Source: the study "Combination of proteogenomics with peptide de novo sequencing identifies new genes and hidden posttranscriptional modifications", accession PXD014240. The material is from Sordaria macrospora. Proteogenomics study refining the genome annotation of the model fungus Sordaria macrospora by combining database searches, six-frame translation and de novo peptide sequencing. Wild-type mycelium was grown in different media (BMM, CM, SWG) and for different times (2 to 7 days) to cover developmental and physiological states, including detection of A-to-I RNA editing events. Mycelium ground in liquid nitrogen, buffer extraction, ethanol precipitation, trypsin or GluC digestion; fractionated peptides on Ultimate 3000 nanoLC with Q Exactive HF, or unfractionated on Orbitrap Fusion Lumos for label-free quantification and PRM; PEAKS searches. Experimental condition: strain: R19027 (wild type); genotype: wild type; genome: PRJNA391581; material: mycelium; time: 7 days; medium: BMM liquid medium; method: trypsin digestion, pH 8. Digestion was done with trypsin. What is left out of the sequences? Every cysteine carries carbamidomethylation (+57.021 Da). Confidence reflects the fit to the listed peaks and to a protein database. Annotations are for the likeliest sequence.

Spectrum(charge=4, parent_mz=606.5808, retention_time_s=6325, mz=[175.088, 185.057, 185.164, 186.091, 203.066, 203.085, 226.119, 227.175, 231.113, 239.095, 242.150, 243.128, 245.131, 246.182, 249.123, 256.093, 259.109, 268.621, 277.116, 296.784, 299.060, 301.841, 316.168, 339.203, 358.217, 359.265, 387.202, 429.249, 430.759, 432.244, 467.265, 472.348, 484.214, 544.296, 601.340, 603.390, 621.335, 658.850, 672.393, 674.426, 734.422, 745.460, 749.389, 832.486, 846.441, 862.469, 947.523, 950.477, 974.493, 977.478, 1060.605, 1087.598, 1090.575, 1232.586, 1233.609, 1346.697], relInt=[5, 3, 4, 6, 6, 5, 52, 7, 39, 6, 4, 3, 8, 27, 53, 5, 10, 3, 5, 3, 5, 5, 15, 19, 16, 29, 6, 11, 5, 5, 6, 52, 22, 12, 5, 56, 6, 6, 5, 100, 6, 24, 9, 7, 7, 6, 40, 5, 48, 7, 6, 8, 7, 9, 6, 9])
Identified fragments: 246.18 y(2) +VK, 359.27 y(3) +L, 472.35 y(4) +L, 603.39 y(5) +M, 674.43 y(6) +A, 745.46 y(7) +A, 832.49 y(8) +S, 947.52 y(9) +D, 1060.61 y(10) +I, 277.12 b(2) +EF, 259.11 b(2)-H2O, 484.21 b(4)-H2O, 249.12 a(2), 175.09 internal-AM-CO, 185.06 internal-DS-H2O, 203.07 internal-DS, 203.09 internal-AM, 226.12 internal-PQ, 227.18 internal-LI, 242.15 internal-QL, 245.13 internal-ML, 316.17 internal-AML, 339.20 internal-PQL, 358.22 internal-MLL
Proposed peptide: EFPQLQLEHQLIDSAAMLLVK
Conf.: 99%
Modifications: none | Molecular formula: C110H179N27O32S | Explained intensity: 67% | Bonds covered: 10 of 20 | Stretches of unproven order: E1-F2, P3-L11, V20-K21